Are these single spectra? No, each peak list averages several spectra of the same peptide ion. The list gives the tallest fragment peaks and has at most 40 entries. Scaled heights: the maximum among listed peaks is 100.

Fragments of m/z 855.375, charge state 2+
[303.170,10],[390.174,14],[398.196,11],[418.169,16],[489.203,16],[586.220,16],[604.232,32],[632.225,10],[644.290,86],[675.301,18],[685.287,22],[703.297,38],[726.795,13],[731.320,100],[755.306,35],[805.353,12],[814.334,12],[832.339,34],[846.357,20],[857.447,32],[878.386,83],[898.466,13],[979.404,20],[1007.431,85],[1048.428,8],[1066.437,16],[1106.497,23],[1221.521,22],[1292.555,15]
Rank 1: SLGC[Carbamidomethyl]ADVEFSPEDAGR (prob. 99%)
Modified residues: carbamidomethylation on C4 | Molecular formula: C70H108N20O28S | Monoisotopic mass: 1708.7363 Da
Ions assigned: {"731.32": "y7", "644.29": "y6", "1007.43": "y9", "878.39": "y8", "703.30": "b7", "755.31": "y14++", "832.34": "b8", "604.23": "b6", "1106.50": "y10", "1221.52": "y11", "685.29": "b7-H2O", "846.36": "parent-H2O++", "979.40": "b9", "675.30": "a7", "418.17": "b4", "1066.44": "b10", "586.22": "b6-H2O", "489.20": "b5", "390.17": "a4", "726.80": "y13++", "814.33": "b8-H2O", "303.17": "y3", "1048.43": "b10-H2O"}

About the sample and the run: Source species: Zea mays. Ion dissociation was performed by CID.